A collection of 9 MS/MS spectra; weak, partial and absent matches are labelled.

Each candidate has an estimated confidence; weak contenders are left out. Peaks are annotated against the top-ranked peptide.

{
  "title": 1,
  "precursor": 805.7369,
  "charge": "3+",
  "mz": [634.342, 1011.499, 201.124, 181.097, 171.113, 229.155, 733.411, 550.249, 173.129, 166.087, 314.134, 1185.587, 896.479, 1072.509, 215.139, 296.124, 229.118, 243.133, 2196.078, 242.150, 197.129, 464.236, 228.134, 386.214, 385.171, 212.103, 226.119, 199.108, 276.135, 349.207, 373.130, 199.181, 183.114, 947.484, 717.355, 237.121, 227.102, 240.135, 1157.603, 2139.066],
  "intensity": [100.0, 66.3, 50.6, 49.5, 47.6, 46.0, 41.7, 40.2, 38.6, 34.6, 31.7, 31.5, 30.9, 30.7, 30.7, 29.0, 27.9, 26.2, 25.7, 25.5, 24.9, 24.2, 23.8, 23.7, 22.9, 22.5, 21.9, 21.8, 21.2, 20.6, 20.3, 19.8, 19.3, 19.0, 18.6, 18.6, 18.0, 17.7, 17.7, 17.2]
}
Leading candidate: no peptide assigned

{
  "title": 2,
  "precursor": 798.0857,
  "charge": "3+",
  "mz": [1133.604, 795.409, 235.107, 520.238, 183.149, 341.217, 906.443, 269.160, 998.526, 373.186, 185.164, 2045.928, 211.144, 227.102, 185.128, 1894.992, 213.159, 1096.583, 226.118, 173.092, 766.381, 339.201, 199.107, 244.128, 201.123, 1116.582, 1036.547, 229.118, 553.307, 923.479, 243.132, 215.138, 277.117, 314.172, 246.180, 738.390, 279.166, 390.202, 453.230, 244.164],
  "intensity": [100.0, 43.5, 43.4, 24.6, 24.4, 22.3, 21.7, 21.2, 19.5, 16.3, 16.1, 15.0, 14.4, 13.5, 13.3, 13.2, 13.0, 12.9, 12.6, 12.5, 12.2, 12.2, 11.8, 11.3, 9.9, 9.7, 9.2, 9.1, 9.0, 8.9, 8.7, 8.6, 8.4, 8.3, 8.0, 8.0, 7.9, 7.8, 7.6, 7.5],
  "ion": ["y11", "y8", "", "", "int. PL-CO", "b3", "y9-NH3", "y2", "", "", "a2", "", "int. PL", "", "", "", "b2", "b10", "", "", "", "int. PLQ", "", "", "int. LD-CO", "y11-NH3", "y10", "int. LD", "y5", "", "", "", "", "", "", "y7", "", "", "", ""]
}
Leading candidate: VLQAGVLDNWYPLQGGQGQVHL
Probability: 90%
Molecular formula: C109H166N30O31; Calculated mass: 2391.2335 Da; Precursor mass error: +0.7 ppm; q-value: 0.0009; From protein: Extended synaptotagmin-1 (Esyt1, Q3U7R1); Order not fixed by the main ion series: V1-L2, A4-W10, L13-Q14, G16-Q17, G18-V20, H21-L22

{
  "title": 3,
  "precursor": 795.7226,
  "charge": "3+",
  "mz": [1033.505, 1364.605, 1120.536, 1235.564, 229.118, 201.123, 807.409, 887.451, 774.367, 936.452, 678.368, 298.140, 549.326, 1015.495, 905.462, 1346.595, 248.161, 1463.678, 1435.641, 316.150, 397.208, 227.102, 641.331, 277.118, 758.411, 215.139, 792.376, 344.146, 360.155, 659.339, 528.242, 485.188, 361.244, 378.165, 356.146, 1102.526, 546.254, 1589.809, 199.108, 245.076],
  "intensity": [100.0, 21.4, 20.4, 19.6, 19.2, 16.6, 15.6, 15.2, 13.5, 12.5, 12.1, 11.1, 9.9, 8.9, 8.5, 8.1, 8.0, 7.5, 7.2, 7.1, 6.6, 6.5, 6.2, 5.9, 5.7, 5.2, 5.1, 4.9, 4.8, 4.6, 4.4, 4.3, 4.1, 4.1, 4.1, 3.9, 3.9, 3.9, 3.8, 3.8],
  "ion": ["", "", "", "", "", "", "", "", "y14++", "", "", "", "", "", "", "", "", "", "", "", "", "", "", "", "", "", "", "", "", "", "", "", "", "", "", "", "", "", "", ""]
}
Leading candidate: C(cam)LPPAGEILPNGAPC(cam)YISGWGR
Probability: 45%

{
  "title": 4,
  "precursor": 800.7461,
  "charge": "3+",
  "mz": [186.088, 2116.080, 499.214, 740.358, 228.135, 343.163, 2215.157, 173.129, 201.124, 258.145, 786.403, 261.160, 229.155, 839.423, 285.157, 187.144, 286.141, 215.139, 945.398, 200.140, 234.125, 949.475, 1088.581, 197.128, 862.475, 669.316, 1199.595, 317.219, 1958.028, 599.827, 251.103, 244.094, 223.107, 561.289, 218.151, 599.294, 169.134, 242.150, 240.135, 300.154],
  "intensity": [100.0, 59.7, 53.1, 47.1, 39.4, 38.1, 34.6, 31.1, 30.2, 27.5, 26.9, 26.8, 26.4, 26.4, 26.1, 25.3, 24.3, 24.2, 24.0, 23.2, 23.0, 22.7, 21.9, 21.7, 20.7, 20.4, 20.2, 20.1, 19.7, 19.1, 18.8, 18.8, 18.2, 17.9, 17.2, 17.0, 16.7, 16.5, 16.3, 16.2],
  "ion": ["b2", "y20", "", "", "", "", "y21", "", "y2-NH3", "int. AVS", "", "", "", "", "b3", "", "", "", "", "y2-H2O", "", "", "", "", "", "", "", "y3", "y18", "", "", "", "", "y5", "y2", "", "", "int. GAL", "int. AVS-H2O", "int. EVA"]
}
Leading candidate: (cam)-GAVSAVQQELDKESGALVDEVAK
Probability: 35%

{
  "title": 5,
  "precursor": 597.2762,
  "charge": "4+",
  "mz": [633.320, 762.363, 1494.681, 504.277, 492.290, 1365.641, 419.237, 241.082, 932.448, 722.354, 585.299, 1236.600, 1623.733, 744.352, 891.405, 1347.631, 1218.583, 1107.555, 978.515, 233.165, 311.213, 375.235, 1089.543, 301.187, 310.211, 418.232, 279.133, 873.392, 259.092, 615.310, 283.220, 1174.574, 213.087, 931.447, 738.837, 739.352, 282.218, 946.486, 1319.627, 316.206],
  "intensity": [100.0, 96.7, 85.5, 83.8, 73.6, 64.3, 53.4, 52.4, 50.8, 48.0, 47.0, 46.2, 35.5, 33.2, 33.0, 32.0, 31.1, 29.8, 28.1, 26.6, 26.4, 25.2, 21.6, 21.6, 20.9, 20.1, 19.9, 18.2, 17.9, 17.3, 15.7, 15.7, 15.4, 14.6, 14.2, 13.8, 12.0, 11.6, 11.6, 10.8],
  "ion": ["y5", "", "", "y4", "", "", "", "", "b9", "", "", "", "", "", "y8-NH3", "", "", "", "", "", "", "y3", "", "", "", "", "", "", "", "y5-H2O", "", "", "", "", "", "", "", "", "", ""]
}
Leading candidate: ADSTFLAPELSDTESMGEETVR at M+1
Probability: 60%

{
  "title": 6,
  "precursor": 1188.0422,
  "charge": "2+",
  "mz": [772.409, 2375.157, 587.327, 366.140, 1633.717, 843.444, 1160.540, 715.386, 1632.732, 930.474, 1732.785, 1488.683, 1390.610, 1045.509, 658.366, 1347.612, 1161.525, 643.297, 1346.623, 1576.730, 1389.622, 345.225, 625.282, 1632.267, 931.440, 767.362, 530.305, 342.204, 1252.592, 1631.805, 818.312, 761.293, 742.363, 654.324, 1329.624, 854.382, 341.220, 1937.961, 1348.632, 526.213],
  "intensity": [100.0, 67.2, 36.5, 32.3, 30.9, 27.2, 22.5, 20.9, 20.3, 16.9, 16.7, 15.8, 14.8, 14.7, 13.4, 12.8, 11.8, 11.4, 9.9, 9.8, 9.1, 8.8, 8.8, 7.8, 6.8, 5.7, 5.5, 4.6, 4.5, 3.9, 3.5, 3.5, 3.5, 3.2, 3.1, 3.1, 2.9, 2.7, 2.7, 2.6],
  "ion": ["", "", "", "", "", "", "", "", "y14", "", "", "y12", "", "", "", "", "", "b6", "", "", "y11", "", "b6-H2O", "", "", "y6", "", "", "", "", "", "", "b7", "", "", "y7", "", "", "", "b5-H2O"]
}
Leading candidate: ELADDVVGSVLDC(cam)FSFQETDK at M+1
Probability: 90%
Molecular formula: C102H156N24O39S; Calculated mass: 2373.0682 Da; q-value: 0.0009; From protein: Tubulin-specific chaperone D (Tbcd, Q8BYA0); Order not fixed by the main ion series: E1-V6, G8-S9, L11-F14, F16-K21

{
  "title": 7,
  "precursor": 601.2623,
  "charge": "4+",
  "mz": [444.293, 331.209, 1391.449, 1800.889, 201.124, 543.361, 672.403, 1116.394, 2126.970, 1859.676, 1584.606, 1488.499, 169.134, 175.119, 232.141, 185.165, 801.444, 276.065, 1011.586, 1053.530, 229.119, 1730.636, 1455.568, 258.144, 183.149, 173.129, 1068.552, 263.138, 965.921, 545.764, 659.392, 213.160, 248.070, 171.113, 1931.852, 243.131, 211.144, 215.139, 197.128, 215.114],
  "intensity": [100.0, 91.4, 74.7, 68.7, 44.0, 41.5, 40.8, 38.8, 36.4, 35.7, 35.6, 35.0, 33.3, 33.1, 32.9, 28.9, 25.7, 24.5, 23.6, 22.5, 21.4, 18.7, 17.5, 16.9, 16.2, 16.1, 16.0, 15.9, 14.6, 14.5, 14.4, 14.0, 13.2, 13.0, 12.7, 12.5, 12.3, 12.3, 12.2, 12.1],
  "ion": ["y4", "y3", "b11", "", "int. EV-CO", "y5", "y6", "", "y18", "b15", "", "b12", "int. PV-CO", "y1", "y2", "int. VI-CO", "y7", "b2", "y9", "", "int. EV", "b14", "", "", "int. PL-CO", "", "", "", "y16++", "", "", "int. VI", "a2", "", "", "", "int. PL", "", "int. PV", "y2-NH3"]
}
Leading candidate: DC(cam)PVSSYNEWDPLEEVIVGR and a calcium ion in place of two protons (+37.947 Da), position not fixed by the fragments
Probability: 90%
From protein: Glycine amidinotransferase, mitochondrial (Gatm, Q9D964)

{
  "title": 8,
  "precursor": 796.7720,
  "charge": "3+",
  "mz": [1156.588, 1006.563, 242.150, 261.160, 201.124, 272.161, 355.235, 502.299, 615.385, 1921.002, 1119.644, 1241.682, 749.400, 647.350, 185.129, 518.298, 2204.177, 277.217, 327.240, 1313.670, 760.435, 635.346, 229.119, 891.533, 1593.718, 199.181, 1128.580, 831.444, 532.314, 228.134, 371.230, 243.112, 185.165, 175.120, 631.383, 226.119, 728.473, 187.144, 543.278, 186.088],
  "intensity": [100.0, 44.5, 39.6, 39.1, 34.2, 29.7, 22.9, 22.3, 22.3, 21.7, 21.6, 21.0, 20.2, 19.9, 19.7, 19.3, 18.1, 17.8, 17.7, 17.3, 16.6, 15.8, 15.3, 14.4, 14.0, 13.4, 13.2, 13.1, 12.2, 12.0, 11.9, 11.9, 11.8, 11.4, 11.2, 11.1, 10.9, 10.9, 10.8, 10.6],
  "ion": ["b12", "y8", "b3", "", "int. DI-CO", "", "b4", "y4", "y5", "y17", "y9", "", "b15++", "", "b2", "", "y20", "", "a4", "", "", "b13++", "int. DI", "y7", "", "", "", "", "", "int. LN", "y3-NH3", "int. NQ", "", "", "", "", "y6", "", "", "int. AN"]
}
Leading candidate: ALGLIHANHGGDIIDYLLNQLK
Probability: 99%
Molecular formula: C108H174N30O31; Calculated mass: 2387.2961 Da; Precursor mass error: -0.8 ppm; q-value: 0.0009; From protein: 26S proteasome non-ATPase regulatory subunit 1 (Psmd1, Q3TXS7); Order not fixed by the main ion series: A1-L2, H6-D12, N19-K22

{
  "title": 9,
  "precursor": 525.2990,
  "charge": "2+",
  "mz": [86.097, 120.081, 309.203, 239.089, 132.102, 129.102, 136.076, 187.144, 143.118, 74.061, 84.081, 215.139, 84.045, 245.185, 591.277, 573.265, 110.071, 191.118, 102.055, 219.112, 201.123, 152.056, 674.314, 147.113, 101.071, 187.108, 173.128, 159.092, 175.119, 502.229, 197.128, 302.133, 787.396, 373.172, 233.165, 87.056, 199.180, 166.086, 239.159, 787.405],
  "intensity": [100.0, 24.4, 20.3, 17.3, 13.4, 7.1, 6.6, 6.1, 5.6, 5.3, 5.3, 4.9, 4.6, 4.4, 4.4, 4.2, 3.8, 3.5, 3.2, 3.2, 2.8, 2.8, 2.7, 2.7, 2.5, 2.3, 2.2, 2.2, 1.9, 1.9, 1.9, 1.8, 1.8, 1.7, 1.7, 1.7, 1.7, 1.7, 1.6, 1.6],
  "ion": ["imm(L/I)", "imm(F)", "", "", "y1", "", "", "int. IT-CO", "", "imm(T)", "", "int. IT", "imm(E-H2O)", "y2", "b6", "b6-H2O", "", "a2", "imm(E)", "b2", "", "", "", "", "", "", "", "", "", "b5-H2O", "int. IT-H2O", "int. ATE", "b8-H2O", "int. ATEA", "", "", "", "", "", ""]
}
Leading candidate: FATEAAITIL
Probability: 65%

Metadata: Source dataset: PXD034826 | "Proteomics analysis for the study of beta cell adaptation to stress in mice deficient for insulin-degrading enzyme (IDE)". The sample comes from Mus musculus. The digesting enzyme was trypsin. Measurements were performed with timsTOF as the instrument. Charge deconvolution was applied to those fragments whose charge was readable.